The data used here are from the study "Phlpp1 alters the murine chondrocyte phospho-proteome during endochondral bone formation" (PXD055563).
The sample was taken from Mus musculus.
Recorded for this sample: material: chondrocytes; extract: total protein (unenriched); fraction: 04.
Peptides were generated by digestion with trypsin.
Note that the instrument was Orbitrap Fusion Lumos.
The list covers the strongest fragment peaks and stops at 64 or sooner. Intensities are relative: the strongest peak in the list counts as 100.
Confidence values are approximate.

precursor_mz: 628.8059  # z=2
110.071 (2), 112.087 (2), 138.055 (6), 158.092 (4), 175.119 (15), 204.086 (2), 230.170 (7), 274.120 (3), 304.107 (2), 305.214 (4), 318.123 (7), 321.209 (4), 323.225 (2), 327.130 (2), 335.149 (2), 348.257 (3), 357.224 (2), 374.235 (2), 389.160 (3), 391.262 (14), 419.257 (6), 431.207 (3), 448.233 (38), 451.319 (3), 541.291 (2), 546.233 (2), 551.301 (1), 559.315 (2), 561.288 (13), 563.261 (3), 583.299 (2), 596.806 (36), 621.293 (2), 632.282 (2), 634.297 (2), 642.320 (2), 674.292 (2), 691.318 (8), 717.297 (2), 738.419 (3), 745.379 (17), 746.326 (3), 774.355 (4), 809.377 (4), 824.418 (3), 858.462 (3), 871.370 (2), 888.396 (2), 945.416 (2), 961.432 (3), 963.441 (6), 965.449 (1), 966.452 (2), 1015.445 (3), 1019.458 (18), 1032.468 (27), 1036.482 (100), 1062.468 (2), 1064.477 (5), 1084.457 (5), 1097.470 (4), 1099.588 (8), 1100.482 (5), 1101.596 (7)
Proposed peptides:
* (+304.21)-NM(+15.99)GADLC(+57.02)R (prob. 0.99)
PTMs: a TMTpro tag on the N-terminus, oxidation on M2 and carbamidomethylation on C7 | Chemical formula: C43[13C]7H86N14[15N]2O17S2 | Monoisotopic mass: 1255.5974 Da | Precursor error: -0.1 ppm | Matched intensity: 40% | Bond coverage: 7 of 7 | Measured neutral mass: 1255.597 Da | Residues the ladder does not order: none
Fragment assignments:
110.071 (2) (none), 112.087 (2) (imm. R-NH3), 138.055 (6) (none), 158.092 (4) (y1-NH3), 175.119 (15) (y1), 204.086 (2) (none), 230.170 (7) (none), 274.120 (3) (none), 304.107 (2) (none), 305.214 (4) (whole tag), 318.123 (7) (y2-NH3), 321.209 (4) (none), 323.225 (2) (none), 327.130 (2) (none), 335.149 (2) (y2), 348.257 (3) (none), 357.224 (2) (none), 374.235 (2) (none), 389.160 (3) (none), 391.262 (14) (a1), 419.257 (6) (b1), 431.207 (3) (y3-NH3), 448.233 (38) (y3), 451.319 (3) (none), 541.291 (2) (none), 546.233 (2) (y4-NH3), 551.301 (1) (none), 559.315 (2) (b3-CH4SO), 561.288 (13) (none), 563.261 (3) (y4), 583.299 (2) (none), 596.806 (36) (precursor-CH4SO^2), 621.293 (2) (none), 632.282 (2) (none), 634.297 (2) (y5), 642.320 (2) (none), 674.292 (2) (y6-NH3), 691.318 (8) (y6), 717.297 (2) (none), 738.419 (3) (none), 745.379 (17) (b5-CH4SO), 746.326 (3) (none), 774.355 (4) (y7-CH4SO), 809.377 (4) (b5), 824.418 (3) (none), 858.462 (3) (b6-CH4SO), 871.370 (2) (none), 888.396 (2) (none), 945.416 (2) (none), 961.432 (3) (none), 963.441 (6) (none), 965.449 (1) (none), 966.452 (2) (none), 1015.445 (3) (none), 1019.458 (18) (none), 1032.468 (27) (none), 1036.482 (100) (none), 1062.468 (2) (none), 1064.477 (5) (b7-H2O), 1084.457 (5) (none), 1097.470 (4) (none), 1099.588 (8) (none), 1100.482 (5) (none), 1101.596 (7) (none)